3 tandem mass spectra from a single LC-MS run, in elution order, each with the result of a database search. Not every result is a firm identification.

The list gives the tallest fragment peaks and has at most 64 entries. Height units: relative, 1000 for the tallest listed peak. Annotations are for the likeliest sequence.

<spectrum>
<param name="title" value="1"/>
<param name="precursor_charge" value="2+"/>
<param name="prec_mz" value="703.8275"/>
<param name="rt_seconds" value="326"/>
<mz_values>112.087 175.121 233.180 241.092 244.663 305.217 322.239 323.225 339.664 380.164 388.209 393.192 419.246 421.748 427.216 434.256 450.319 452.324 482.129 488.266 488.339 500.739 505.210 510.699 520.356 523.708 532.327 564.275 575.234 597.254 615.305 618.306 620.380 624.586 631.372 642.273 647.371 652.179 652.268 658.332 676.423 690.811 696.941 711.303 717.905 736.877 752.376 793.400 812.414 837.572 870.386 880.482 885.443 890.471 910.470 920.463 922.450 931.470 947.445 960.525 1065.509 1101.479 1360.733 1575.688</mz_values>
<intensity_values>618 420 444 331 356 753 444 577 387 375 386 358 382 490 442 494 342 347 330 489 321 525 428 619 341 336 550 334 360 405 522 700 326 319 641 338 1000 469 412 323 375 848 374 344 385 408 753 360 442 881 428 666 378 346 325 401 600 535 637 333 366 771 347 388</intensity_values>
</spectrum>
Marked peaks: no ion series assigned
Ranked matches: none found

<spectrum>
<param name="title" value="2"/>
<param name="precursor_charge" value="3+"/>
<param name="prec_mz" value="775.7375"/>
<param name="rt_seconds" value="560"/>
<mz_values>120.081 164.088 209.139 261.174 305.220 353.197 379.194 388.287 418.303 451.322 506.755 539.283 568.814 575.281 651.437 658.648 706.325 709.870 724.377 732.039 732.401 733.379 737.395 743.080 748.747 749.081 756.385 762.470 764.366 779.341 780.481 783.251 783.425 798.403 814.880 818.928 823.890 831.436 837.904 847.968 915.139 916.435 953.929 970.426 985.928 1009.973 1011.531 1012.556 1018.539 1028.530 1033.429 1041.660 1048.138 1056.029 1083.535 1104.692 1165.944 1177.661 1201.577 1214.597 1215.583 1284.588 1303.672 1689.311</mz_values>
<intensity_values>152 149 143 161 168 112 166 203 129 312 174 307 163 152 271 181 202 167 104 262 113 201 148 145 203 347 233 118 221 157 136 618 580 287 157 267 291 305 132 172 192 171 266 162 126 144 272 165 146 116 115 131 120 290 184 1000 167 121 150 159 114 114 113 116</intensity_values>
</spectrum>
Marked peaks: 451.322 [y1 +K(+304.21)] | 651.437 [y3 +LS] | 780.481 [y4 +E] | 353.197 [b3++ +(+304.21)-EDR] | 762.470 [y4-H2O] | 724.377 [b11-H3PO4++] | 764.366 [b11-H2O++] | 743.080 [p-H3PO4+++] | 120.081 [immonium F]
Ranked matches:
- (+304.21)-EDRS(+79.97)PSAIFSAELSK(+304.21) (0.45)
- (+304.21)-EDRSPS(+79.97)AIFSAELSK(+304.21) (0.20)
- (+304.21)-EDRSPSAIFS(+79.97)AELSK(+304.21) (0.10)
- other (0.25)
Too few site-determining ions to place the modification firmly.

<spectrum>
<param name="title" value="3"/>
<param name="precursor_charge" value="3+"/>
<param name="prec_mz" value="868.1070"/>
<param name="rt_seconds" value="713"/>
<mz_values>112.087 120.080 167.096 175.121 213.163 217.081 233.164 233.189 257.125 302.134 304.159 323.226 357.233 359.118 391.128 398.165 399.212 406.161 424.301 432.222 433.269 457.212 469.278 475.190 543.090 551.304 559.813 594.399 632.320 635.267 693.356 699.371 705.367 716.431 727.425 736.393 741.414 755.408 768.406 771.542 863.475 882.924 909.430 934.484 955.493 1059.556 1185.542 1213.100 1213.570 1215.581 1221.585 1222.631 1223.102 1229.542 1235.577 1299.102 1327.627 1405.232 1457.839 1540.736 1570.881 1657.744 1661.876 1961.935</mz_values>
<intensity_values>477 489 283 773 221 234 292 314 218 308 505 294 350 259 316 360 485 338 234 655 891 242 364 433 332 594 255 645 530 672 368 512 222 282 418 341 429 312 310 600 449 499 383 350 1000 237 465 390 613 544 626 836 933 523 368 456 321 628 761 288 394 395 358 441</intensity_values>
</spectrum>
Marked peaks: 175.121 [y1 +R] | 304.159 [y2 +E] | 693.356 [y5 +FIE] | 909.430 [y7 +ES] | 1185.542 [y9 +FE] | 433.269 [b1 +(+304.21)-Q] | 559.813 [b7++] | 955.493 [b14++] | 551.304 [b7-NH3++] | 359.118 [internal-GDEG] | 406.161 [internal-FEE] | 112.087 [immonium R-NH3] | 120.080 [immonium F]
Ranked matches:
- (+304.21)-QLPFRGDEGIFEESFIEER (0.75)
- other (0.25)

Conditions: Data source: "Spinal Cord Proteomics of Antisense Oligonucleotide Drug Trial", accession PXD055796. Organism: Homo sapiens. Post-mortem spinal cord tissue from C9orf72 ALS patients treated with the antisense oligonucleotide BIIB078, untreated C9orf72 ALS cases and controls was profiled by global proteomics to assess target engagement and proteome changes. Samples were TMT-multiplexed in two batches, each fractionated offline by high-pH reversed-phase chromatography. Sample details: run type: fraction series; material: spinal cord tissue; extract: high-pH reversed-phase peptide fraction; fraction: 62. The peptides come from proteins digested with trypsin. Instrument: Orbitrap Astral (fragmentation by HCD).